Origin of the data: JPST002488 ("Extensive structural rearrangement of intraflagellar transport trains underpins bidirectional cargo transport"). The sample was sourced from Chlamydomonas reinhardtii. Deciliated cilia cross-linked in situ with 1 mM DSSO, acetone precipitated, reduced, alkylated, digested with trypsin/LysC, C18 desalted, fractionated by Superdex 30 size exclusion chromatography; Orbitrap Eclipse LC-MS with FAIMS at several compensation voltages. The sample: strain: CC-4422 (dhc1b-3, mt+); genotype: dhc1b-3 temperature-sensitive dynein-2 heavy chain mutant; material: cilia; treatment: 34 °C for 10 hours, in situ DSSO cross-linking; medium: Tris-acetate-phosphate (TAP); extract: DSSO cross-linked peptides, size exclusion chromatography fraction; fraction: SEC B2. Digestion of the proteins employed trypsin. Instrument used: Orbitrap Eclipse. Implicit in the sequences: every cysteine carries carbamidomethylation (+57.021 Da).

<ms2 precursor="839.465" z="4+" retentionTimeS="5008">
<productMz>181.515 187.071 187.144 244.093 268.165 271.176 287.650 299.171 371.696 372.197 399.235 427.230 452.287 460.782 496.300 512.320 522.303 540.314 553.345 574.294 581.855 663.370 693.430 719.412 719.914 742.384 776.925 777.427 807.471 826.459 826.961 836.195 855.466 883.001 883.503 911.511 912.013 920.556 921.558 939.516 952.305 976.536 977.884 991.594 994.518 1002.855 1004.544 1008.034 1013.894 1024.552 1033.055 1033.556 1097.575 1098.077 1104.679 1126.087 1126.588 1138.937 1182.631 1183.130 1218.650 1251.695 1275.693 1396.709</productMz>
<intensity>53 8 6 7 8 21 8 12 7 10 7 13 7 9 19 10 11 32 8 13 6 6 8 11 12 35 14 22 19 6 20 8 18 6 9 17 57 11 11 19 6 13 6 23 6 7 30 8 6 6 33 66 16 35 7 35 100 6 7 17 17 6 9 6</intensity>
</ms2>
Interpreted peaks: 574.294 y6, 287.650 y6++, 742.384 y8, 371.696 y8++, 855.466 y9, 719.412 y14++, 776.925 y15++, 826.459 y16++, 883.001 y17++, 911.511 y18++, 1004.544 y20++, 1033.055 y21++, 1097.575 y22++, 1126.087 y23++, 1182.631 y24++, 299.171 b4, 427.230 b6, 540.314 b7, 807.471 b10, 920.556 b11, 991.594 b12, 1104.679 b13, 522.303 b7-H2O, 271.176 a4, 399.235 a6, 512.320 a7, 244.093 internal GEG, 268.165 internal PAV, 452.287 internal PAVIA, 719.914 y14++ M+1, 777.427 y15++ M+1, 883.503 y17++ M+1, 921.558 b11 M+1, 1033.556 y21++ M+1, 1098.077 y22++ M+1, 1183.130 y24++ M+1
Likeliest peptide: AGGIGALPAVIALGEGGEGLVDLVRVDLPAPAGSSR
Probability correct: 0.99
PTMs: none
Chemical formula: C147H248N42O47
Intensity explained: 58%
Cleavages seen: 18 of 35
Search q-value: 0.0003
From protein: Protein kinase domain-containing protein (CHLRE_15g640750v5, A0A2K3CWE4)
Location: 821-856
Protein's organism: Chlamydomonas reinhardtii
Measured neutral mass: 3353.831 Da
Order not shown by the fragments: A1-I4, G5-A6, P8-V10, G17-E18, L23-D27, P29-A30, P31-R36